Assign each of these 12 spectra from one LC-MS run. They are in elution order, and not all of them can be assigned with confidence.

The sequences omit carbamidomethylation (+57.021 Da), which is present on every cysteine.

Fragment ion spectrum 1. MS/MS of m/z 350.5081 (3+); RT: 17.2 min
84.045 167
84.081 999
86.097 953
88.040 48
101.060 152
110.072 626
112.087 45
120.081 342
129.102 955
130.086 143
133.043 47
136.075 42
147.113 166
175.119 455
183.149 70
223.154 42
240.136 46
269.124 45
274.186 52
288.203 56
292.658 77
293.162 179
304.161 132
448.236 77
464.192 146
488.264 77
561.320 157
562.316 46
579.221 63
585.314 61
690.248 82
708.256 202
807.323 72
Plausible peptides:
1. LKVEDCER at M+1, confident
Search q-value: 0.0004
Assigned peaks: 175.119 -> y1, 304.161 -> y2, 464.192 -> y3, 579.221 -> y4, 708.256 -> y5, 807.323 -> y6, 585.314 -> b5, 293.162 -> b5^2+, 690.248 -> y5-H2O, 84.045 -> imm(E-H2O), 84.081 -> imm(K-NH3), 86.097 -> imm(L/I), 88.040 -> imm(D), 112.087 -> imm(R-NH3), 133.043 -> imm(C(cam))

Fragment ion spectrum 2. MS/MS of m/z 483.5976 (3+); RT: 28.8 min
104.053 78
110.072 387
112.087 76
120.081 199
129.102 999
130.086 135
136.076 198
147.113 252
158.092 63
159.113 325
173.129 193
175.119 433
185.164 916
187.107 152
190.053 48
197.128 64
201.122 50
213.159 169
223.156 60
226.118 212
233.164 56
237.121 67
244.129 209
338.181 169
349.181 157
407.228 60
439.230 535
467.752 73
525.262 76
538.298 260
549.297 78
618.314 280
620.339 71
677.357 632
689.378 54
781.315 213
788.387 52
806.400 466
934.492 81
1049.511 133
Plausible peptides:
1. VISVDKEGATVSSR at M+1, confident
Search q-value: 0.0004
Assigned peaks: 175.119 -> y1, 349.181 -> y3, 549.297 -> y5, 620.339 -> y6, 677.357 -> y7, 806.400 -> y8, 934.492 -> y9, 467.752 -> y9^2+, 1049.511 -> y10, 525.262 -> y10^2+, 618.314 -> y12^2+, 213.159 -> b2, 158.092 -> y1-NH3, 788.387 -> y8-H2O, 185.164 -> a2, 159.113 -> int(SV-CO), 173.129 -> int(IS-CO), 187.107 -> int(SV), 201.122 -> int(IS), 244.129 -> int(DK), 112.087 -> imm(R-NH3)

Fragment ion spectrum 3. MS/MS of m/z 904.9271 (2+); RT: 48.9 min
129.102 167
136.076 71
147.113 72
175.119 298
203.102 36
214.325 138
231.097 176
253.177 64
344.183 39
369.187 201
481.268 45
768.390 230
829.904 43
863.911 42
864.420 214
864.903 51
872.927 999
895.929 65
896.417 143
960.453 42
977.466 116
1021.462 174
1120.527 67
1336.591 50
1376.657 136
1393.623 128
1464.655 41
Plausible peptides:
1. TELAGSEVAEEMEKER at M+1, probable
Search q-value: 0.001
Assigned peaks: 175.119 -> y1, 1021.462 -> y8, 1120.527 -> y9, 1336.591 -> y11, 1393.623 -> y12, 1464.655 -> y13, 231.097 -> b2, 344.183 -> b3, 203.102 -> a2

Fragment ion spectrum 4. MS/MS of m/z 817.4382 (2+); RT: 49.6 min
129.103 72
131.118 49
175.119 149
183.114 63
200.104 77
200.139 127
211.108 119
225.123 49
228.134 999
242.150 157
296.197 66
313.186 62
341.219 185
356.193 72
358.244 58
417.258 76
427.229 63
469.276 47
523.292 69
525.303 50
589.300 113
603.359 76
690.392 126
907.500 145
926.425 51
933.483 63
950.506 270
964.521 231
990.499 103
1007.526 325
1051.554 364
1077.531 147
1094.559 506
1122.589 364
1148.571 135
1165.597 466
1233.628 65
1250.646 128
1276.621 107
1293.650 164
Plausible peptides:
1. LNIQASGPYSSVAK[+43.0058]R, probable
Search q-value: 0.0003
Assigned peaks: 175.119 -> y1, 417.258 -> y3, 603.359 -> y5, 690.392 -> y6, 427.229 -> y7^2+, 950.506 -> y8, 1007.526 -> y9, 1094.559 -> y10, 1165.597 -> y11, 1293.650 -> y12, 228.134 -> b2, 341.219 -> b3, 469.276 -> b4, 933.483 -> y8-NH3, 990.499 -> y9-NH3, 1077.531 -> y10-NH3, 1148.571 -> y11-NH3, 1276.621 -> y12-NH3, 211.108 -> b2-NH3, 523.292 -> b5-NH3, 200.139 -> a2, 200.104 -> int(QA), 242.150 -> int(IQ), 313.186 -> int(IQA), 356.193 -> int(NIQ)

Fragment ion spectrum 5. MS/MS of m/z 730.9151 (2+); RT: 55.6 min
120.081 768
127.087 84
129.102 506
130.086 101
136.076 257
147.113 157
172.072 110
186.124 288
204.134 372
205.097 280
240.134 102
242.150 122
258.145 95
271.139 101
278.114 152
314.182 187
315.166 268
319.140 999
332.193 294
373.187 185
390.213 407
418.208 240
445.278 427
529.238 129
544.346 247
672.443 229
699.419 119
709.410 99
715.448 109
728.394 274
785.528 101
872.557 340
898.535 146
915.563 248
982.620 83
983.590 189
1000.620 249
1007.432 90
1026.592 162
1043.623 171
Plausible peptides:
1. FGNVQSIK[+43.0058]VIQGK, possible
Assigned peaks: 147.113 -> y1, 204.134 -> y2, 332.193 -> y3, 445.278 -> y4, 544.346 -> y5, 715.448 -> y6, 915.563 -> y8, 1043.623 -> y9, 205.097 -> b2, 319.140 -> b3, 418.208 -> b4, 129.102 -> y1-H2O, 130.086 -> y1-NH3, 186.124 -> y2-H2O, 314.182 -> y3-H2O, 315.166 -> y3-NH3, 898.535 -> y8-NH3, 1026.592 -> y9-NH3, 529.238 -> b5-NH3, 390.213 -> a4, 172.072 -> int(GN), 242.150 -> int(IQ), 271.139 -> int(GNV), 120.081 -> imm(F)

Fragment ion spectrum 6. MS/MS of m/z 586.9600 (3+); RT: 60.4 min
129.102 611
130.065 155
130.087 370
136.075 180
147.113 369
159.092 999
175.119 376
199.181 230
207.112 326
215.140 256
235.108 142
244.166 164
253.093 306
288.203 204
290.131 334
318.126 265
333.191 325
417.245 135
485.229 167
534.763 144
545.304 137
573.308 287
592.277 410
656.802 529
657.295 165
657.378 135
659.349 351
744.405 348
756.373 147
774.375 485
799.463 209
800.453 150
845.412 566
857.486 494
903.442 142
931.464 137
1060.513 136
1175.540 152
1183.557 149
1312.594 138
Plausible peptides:
1. HDLGRENFVDEIWK at M+1, confident
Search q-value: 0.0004
Assigned peaks: 147.113 -> y1, 333.191 -> y2, 253.093 -> b2, 485.229 -> b8^2+, 534.763 -> b9^2+, 1183.557 -> b10, 592.277 -> b10^2+, 1312.594 -> b11, 656.802 -> b11^2+, 129.102 -> y1-H2O, 130.087 -> y1-NH3, 159.092 -> imm(W)

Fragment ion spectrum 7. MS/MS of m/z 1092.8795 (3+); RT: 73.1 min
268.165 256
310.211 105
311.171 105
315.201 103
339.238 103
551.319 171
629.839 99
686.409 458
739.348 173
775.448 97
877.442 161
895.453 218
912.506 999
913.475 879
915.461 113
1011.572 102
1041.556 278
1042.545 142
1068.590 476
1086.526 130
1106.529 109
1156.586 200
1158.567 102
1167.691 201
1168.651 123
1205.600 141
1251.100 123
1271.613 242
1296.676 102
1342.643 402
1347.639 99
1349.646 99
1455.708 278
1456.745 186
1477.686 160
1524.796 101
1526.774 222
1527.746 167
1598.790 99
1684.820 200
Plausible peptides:
1. EQSPKEPVPNVSDGTSVDLEVGVPEPLVETK at M+1, likely
2. EQSPKEPVPN[+0.9840]VSDGTSVDLEVGVPEPLVETK, unlikely
The extra dalton could be deamidation or an isotope peak.
Assigned peaks (best match): 686.409 -> y6, 912.506 -> y8, 1011.572 -> y9, 1068.590 -> y10, 1524.796 -> y14, 895.453 -> b8, 1106.529 -> b10, 1205.600 -> b11, 877.442 -> b8-H2O, 310.211 -> int(PLV), 311.171 -> int(VPN), 551.319 -> int(PKEPV)

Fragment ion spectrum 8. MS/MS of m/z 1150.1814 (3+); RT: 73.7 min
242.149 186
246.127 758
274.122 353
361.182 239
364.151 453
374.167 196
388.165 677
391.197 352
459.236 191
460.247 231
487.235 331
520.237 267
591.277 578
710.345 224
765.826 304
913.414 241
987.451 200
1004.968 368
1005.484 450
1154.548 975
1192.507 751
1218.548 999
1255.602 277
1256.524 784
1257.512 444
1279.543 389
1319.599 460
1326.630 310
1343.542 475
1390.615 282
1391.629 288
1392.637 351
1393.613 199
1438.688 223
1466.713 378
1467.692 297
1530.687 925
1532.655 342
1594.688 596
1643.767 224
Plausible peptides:
1. CINVYCQFNHGHVLTFLSPMTSGCVDM[+15.9949]SR at M+2, possible
2. CINVYCQFNHGHVLTFLSPM[+15.9949]TSGCVDMSR at M+2, possible
Positional isomers that this scan does not fully resolve.
Assigned peaks (best match): 1256.524 -> y11, 1343.542 -> y12, 1643.767 -> y28^2+, 274.122 -> b2, 388.165 -> b3, 487.235 -> b4, 765.826 -> b12^2+, 1192.507 -> y11-CH4SO, 1279.543 -> y12-CH4SO, 1392.637 -> y13-CH4SO, 1390.615 -> y24-NH3^2+, 913.414 -> b15-H2O^2+, 987.451 -> b16-NH3^2+, 246.127 -> a2, 459.236 -> a4

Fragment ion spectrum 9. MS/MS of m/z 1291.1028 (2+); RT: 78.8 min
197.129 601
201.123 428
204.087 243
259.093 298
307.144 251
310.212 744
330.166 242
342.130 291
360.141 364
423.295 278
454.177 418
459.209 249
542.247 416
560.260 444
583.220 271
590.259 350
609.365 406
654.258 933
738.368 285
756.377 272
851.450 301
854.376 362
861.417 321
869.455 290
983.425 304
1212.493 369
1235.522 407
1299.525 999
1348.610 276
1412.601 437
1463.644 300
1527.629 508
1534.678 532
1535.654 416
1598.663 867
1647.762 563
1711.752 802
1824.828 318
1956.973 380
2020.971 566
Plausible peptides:
1. SLEETPVIIADISNDESIAEM[+15.9949]CK at M+1, confident
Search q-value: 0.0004
Assigned peaks: 307.144 -> y2, 454.177 -> y3, 583.220 -> y4, 654.258 -> y5, 854.376 -> y7, 983.425 -> y8, 1212.493 -> y10, 1299.525 -> y11, 1412.601 -> y12, 1527.629 -> y13, 1598.663 -> y14, 1711.752 -> y15, 1824.828 -> y16, 2020.971 -> y18, 201.123 -> b2, 330.166 -> b3, 459.209 -> b4, 560.260 -> b5, 756.377 -> b7, 869.455 -> b8, 590.259 -> y5-CH4SO, 1235.522 -> y11-CH4SO, 1348.610 -> y12-CH4SO, 1534.678 -> y14-CH4SO, 1647.762 -> y15-CH4SO, 542.247 -> b5-H2O, 738.368 -> b7-H2O, 851.450 -> b8-H2O, 197.129 -> int(PV), 259.093 -> int(EE), 310.212 -> int(PVI), 342.130 -> int(EET-H2O), 360.141 -> int(EET), 423.295 -> int(PVII), 609.365 -> int(PVIIAD)

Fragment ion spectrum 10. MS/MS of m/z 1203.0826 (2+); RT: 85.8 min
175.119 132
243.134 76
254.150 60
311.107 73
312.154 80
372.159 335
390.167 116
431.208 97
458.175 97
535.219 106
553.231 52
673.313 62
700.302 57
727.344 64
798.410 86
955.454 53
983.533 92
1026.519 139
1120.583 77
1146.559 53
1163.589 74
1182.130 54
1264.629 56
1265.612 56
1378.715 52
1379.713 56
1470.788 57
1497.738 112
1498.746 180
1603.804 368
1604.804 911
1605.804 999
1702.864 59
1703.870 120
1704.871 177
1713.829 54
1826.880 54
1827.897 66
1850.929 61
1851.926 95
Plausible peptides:
1. EIM[+15.9949]YFVPELCTLTGLSEEVR at M+3, probable
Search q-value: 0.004
Assigned peaks: 175.119 -> y1, 1264.629 -> y11, 1603.804 -> y14, 1702.864 -> y15, 243.134 -> b2, 390.167 -> b3, 553.231 -> b4, 700.302 -> b5, 372.159 -> b3-H2O, 535.219 -> b4-H2O, 458.175 -> int(M[+15.9949]YF), 1604.804 -> y14 13C, 1605.804 -> y14 13C2, 1703.870 -> y15 13C, 1704.871 -> y15 13C2

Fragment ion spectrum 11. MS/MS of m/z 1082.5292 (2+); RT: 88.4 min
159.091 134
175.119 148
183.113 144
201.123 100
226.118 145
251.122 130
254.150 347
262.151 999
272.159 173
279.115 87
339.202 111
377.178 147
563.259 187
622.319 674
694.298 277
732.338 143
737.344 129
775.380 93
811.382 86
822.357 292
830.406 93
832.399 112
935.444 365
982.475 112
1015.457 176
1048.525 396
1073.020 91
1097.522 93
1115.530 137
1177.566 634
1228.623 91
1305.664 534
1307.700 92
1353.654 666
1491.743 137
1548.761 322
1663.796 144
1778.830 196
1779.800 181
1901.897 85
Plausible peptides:
1. LSALDDGWKELLQMWDSR at M+1, confident
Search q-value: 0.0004
Assigned peaks: 175.119 -> y1, 262.151 -> y2, 377.178 -> y3, 563.259 -> y4, 694.298 -> y5, 822.357 -> y6, 935.444 -> y7, 1048.525 -> y8, 1177.566 -> y9, 1305.664 -> y10, 1491.743 -> y11, 1548.761 -> y12, 1663.796 -> y13, 832.399 -> y13^2+, 1778.830 -> y14, 201.123 -> b2, 272.159 -> b3, 1115.530 -> b10, 1228.623 -> b11, 1901.897 -> b16, 183.113 -> b2-H2O, 254.150 -> b3-H2O, 1097.522 -> b10-H2O, 1073.020 -> precursor-H2O^2+, 159.091 -> imm(W)

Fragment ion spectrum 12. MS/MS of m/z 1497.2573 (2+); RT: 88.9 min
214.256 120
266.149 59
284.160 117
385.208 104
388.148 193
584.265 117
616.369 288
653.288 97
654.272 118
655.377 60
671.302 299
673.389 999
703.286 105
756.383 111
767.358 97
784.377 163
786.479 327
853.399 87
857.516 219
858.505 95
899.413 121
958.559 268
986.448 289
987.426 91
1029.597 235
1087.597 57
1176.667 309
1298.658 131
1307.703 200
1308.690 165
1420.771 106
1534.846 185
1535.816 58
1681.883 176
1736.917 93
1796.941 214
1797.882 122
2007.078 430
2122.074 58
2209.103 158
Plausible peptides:
1. SPVTGNDISDPIDFNLMFATAIGPTGTLK at M+1, confident
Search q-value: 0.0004
Assigned peaks: 616.369 -> y6, 673.389 -> y7, 786.479 -> y8, 857.516 -> y9, 958.559 -> y10, 1029.597 -> y11, 1176.667 -> y12, 1307.703 -> y13, 1420.771 -> y14, 1534.846 -> y15, 1681.883 -> y16, 1796.941 -> y17, 2007.078 -> y19, 2122.074 -> y20, 2209.103 -> y21, 284.160 -> b3, 385.208 -> b4, 671.302 -> b7, 784.377 -> b8, 986.448 -> b10, 655.377 -> y7-H2O, 266.149 -> b3-H2O, 653.288 -> b7-H2O, 654.272 -> b7-NH3, 767.358 -> b8-NH3, 853.399 -> b9-H2O, 388.148 -> int(TGND), 584.265 -> int(PVTGND)

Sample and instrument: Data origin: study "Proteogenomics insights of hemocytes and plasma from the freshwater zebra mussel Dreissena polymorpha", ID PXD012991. The sample is from Dreissena polymorpha. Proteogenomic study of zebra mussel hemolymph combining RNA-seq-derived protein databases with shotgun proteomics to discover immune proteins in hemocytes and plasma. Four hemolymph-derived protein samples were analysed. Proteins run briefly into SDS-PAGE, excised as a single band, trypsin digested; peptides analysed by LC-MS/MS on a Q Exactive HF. Enzyme used for proteolysis: trypsin.